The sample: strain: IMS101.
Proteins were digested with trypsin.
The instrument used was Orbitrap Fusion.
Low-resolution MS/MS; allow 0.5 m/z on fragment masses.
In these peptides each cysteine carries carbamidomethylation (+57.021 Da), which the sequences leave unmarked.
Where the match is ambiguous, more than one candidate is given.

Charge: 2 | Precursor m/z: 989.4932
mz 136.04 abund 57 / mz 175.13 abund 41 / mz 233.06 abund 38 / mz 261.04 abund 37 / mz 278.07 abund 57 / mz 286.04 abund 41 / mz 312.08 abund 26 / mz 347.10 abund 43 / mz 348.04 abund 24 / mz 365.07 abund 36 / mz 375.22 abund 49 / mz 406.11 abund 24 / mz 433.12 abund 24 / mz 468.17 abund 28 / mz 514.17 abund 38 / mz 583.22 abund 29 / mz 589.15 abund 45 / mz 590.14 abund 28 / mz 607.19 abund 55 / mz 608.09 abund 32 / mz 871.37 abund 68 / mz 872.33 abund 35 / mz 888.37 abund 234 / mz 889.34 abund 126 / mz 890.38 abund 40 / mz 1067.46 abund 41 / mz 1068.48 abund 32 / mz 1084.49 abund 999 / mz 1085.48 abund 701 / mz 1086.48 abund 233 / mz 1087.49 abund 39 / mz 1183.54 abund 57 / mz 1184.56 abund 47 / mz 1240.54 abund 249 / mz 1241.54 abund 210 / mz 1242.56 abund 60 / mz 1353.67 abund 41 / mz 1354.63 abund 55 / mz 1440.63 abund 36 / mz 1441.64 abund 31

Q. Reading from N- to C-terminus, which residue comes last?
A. Arginine (R)

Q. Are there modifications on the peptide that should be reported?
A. Modifications to report: none.

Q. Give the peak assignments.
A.
136.04  immonium Y
175.13  y1+
233.06  a2+
261.04  b2+
375.22  y3+
406.11  b3-H2O+
583.22  y11-H2O++
607.19  b5-H2O+
871.37  y8-NH3+
872.33  y8-NH3+ isotope
888.37  y8+
889.34  y8+ isotope
1067.46  y10-NH3+
1068.48  y10-NH3+ isotope
1084.49  y10+
1085.48  y10+ isotope
1183.54  y11+
1184.56  y11+ isotope
1240.54  y12+
1241.54  y12+ isotope
1353.67  y13+
1440.63  y14+
1441.64  y14+ isotope

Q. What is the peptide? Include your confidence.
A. EMYNSLGVPVPGMVESIR (99%)

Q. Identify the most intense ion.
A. Ion: y10+. m/z: 1084.49. Corresponds to the last 10 residues (PVPGMVESIR), charge 1+.